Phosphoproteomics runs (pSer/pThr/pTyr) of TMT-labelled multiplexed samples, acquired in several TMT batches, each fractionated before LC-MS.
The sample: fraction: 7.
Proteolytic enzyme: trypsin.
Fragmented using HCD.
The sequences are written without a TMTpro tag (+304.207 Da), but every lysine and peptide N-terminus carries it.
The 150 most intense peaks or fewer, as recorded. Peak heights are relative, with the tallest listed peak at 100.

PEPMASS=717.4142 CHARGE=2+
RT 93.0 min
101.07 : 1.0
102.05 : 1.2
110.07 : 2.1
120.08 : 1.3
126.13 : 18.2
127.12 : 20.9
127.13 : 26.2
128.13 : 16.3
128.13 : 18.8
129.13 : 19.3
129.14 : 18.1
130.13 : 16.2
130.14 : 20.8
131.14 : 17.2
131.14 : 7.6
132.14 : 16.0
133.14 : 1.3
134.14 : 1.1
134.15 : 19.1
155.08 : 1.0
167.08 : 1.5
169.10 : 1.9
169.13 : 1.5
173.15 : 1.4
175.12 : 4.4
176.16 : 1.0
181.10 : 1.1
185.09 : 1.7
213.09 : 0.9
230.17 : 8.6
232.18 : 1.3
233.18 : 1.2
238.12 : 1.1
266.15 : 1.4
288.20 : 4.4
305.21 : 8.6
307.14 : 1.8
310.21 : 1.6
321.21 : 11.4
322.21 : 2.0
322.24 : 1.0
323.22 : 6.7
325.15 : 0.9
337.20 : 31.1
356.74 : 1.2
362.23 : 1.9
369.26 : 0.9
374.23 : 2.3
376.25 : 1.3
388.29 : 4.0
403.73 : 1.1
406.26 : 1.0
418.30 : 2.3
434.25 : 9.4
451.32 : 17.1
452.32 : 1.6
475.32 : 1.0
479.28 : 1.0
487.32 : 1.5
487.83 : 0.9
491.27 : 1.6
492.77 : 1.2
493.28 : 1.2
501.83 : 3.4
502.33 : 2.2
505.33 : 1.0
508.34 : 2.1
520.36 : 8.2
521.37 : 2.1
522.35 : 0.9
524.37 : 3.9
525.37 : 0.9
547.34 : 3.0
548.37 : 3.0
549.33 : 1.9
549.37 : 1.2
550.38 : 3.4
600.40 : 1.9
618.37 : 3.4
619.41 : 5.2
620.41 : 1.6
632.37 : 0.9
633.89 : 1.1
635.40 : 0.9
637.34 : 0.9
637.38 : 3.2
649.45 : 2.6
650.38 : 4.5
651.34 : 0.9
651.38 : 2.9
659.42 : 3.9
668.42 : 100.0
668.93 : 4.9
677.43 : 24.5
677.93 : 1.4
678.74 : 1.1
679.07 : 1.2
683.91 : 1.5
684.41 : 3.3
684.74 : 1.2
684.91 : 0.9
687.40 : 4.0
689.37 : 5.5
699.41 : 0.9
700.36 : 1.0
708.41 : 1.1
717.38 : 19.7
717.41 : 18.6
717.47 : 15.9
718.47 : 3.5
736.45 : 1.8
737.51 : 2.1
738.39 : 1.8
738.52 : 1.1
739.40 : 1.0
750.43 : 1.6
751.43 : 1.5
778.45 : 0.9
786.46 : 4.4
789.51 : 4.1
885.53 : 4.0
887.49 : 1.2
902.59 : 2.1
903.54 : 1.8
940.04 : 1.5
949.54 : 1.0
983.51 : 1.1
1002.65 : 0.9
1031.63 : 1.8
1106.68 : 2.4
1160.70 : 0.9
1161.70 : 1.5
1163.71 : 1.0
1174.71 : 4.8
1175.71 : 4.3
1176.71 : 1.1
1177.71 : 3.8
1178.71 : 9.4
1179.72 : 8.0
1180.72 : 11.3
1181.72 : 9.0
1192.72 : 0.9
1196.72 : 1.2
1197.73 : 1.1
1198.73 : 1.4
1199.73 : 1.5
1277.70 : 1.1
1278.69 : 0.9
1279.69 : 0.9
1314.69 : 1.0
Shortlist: {"EIAS(+79.97)VVK": "very strong, 99%"}
Molecular formula: C49[13C]14H111N10[15N]4O20P
Calculated monoisotopic mass: 1432.8188 Da
Precursor mass error: -3.4 ppm
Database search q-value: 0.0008
Measured neutral mass: 1432.814 Da
Order not shown by the fragments: none
Annotated peaks: 102.05 immonium E; 126.13 reporter ion; 127.12 reporter ion; 127.13 reporter ion; 128.13 reporter ion; 128.13 reporter ion; 129.13 reporter ion; 129.14 reporter ion; 130.13 reporter ion; 130.14 reporter ion; 131.14 reporter ion; 131.14 reporter ion; 132.14 reporter ion; 133.14 reporter ion; 134.14 reporter ion; 134.15 reporter ion; 305.21 cleaved tag; 406.26 a1+; 434.25 b1+; 451.32 y1+; 452.32 y1+ 13C; 547.34 b2+; 550.38 y2+; 618.37 b3+; 649.45 y3+; 668.42 precursor-H3PO4++; 668.93 precursor-H3PO4++ 13C; 687.40 b4-H3PO4+; 708.41 precursor-H2O++; 717.41 precursor++; 786.46 b5-H3PO4+; 789.51 y5-H3PO4+; 885.53 b6-H3PO4+; 887.49 y5+; 902.59 y6-H3PO4+; 983.51 b6+